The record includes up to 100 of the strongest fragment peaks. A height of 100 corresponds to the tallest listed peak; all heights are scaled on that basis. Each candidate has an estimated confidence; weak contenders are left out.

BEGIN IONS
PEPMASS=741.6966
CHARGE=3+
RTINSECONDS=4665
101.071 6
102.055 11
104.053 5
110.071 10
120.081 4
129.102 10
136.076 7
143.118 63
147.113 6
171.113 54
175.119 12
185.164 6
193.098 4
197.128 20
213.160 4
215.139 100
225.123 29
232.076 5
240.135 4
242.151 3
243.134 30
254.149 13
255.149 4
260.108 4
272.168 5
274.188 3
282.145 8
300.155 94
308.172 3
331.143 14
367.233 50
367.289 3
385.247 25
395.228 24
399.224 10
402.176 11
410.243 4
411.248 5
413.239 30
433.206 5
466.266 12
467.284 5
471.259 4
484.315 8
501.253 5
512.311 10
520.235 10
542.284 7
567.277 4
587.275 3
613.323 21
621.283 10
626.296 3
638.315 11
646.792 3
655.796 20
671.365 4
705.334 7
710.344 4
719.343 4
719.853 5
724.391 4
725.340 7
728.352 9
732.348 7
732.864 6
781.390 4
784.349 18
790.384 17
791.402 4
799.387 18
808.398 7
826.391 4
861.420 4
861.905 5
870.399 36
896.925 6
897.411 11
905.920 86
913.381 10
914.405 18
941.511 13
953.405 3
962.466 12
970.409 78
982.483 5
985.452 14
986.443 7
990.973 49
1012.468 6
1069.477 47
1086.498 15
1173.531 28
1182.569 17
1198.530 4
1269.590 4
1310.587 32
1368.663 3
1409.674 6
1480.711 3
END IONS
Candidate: ELGIAC[+57.0215]VAVHSTADADAMHVR
Posterior probability: 0.99
Theoretical neutral mass: 2222.0572 Da
Share of listed intensity explained: 61%
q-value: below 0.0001
Measured neutral mass: 2222.068 Da
Fragment annotation: 102.055 a1, 104.053 immonium M, 110.071 immonium H, 175.119 y1, 215.139 a2, 225.123 b2-18, 232.076 internal-AC[+57.0215], 242.151 internal-GIA, 243.134 b2, 260.108 internal-C[+57.0215]V, 274.188 y2, 282.145 b3-18, 300.155 b3, 308.172 internal-AVH, 331.143 internal-AC[+57.0215]V, 385.247 a4, 395.228 b4-18, 411.248 y3, 413.239 b4, 466.266 b5-18, 542.284 y4, 587.275 y11^2, 613.323 y5, 626.296 b6-18, 646.792 y12-18^2, 655.796 y12^2, 705.334 y13^2, 710.344 y6-18, 728.352 y6, 732.348 y14-17^2, 790.384 y15^2, 799.387 y7, 870.399 y16^2, 896.925 y17-18^2, 897.411 y17-17^2, 905.920 y17^2, 914.405 y8, 962.466 y18^2, 985.452 y9, 990.973 y19^2, 1069.477 y10-17, 1086.498 y10, 1173.531 y11, 1310.587 y12, 1409.674 y13, 1480.711 y14
Looks chimeric with: GLEIVGEYTSGNDK, charge 2, m/z 741.36; its peaks: 147.113 y1, 171.113 b2, 433.206 y4, 512.311 b5, 520.235 y5, 621.283 y6, 784.349 y7, 970.409 y9, 1182.569 y11

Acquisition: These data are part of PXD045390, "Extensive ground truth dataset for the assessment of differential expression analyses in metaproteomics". Digestion: trypsin. For these measurements the instrument was Orbitrap Exploris 480 and fragmentation was done by HCD.